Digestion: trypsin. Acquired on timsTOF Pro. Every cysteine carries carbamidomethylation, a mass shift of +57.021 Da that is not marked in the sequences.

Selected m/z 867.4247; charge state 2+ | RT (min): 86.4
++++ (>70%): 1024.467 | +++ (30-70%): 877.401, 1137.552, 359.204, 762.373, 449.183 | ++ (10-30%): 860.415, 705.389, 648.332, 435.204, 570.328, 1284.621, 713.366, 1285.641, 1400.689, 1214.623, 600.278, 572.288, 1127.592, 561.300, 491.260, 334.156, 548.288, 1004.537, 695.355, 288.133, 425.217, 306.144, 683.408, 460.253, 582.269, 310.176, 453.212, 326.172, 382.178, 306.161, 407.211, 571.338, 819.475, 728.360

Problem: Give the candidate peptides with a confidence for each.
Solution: FWDASGCNLLFLYK [99%]

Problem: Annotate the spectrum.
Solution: 310.176 (y_2 +YK), 570.328 (y_4 +FL), 683.408 (y_5 +L), 1127.592 (y_9), 1214.623 (y_10 +S), 1400.689 (y_12 +DA), 334.156 (b_2 +FW), 449.183 (b_3 +D), 306.161 (a_2)